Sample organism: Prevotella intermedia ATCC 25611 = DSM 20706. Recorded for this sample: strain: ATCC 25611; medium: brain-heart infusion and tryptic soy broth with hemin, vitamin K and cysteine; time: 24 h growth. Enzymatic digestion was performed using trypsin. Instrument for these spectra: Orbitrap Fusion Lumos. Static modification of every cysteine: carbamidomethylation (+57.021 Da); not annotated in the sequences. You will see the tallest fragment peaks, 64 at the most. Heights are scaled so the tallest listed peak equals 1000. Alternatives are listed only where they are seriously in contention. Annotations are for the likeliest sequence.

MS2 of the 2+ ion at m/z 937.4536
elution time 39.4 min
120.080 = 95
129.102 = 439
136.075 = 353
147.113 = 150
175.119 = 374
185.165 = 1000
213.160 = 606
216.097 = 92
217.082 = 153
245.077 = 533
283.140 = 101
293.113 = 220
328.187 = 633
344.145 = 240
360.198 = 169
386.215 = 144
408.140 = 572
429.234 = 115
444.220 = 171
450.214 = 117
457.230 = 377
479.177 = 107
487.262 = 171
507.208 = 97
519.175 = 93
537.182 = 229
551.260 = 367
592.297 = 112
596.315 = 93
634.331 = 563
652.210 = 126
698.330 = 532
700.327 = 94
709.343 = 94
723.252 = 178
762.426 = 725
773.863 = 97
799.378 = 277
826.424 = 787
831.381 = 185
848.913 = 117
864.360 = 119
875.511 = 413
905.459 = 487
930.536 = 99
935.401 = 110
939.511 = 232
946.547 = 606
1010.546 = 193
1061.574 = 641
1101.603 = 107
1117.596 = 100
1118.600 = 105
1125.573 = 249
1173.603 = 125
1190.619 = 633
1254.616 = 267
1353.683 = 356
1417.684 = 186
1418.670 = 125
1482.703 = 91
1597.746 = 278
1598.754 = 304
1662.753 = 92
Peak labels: 175.119: y1, 450.214: y3, 551.260: y4, 698.330: y5, 826.424: y6, 939.511: y7, 1010.546: y8, 1125.573: y9, 1254.616: y10, 1417.684: y11, 709.343: y11(2+), 773.863: y12(2+), 831.381: y13(2+), 213.160: b2, 328.187: b3, 457.230: b4, 864.360: b7, 935.401: b8, 386.215: y3-CH4SO, 487.262: y4-CH4SO, 634.331: y5-CH4SO, 762.426: y6-CH4SO, 875.511: y7-CH4SO, 946.547: y8-CH4SO, 1061.574: y9-CH4SO, 1190.619: y10-CH4SO, 1353.683: y11-CH4SO, 1597.746: y13-CH4SO, 799.378: y13-CH4SO(2+), 185.165: a2, 429.234: a4, 905.459: prec-CH4SO(2+), 217.082: int. DE-CO, 245.077: int. DE, 293.113: int. EY, 344.145: int. VDE, 408.140: int. DEY, 479.177: int. YQ[+0.9840]DA, 507.208: int. VDEY, 537.182: int. DEYQ[+0.9840], 120.080: imm(F), 136.075: imm(Y), 1598.754: y13-CH4SO 13C
Assignment: LVDEYQ[+0.9840]DAIKFTM[+15.9949]QR, 0.99
Molecular formula: C82H128N20O28S
Calculated monoisotopic mass: 1872.8928 Da
Precursor error: -0.1 ppm
Share of listed intensity explained: 84%
Bonds covered: 12 of 14
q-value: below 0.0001